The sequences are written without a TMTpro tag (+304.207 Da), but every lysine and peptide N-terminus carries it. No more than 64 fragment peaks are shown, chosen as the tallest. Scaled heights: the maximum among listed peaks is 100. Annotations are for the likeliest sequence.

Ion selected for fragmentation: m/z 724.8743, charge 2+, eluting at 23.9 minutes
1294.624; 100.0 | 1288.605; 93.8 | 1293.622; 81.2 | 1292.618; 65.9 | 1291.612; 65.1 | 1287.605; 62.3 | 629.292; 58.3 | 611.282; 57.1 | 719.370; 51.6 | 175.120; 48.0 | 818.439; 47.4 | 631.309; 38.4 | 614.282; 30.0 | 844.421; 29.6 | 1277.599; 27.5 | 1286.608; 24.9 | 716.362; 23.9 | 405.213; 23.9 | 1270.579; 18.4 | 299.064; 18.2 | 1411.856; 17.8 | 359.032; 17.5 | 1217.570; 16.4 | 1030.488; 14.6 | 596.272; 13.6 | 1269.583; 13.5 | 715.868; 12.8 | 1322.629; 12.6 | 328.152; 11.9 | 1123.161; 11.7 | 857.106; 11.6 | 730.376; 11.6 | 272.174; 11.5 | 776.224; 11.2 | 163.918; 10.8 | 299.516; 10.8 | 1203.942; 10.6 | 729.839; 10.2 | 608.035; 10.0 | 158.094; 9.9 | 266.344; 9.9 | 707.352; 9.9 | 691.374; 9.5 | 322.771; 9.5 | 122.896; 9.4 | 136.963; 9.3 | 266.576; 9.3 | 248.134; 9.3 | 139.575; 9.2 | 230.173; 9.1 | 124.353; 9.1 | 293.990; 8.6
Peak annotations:
ion	m/z
y1 +R	175.120
y3 +TE	405.213
y5 +PE	631.309
y6 +V	730.376
y7 +N	844.421
y9 +GE	1030.488
b4	719.370
b5 +V	818.439
y1-NH3	158.094
y5-NH3	614.282
a4	691.374
p-H2O^2	715.868
p-NH3^2	716.362
int(PET)	328.152
Sequences that fit:
1) NGENVPETER - confident
Modifications: only the fixed ones; Elemental formula: C53[13C]7H98N16[15N]2O23; Calculated mass: 1447.7228 Da; Mass error: +7.8 ppm; Share of listed intensity explained: 27%; Bond coverage: 6 of 9; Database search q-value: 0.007; Protein match: Kinesin heavy chain isoform 5A (Kif5a, P33175); Location: 372-381; Species: Mus musculus

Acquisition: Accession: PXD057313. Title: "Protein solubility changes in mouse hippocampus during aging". The material is from Mus musculus. Recorded for this sample: run type: fraction series; material: hippocampus; fraction: 7. Digest: trypsin. Mass spectrometer: Orbitrap Exploris 480. Fragmentation method: HCD.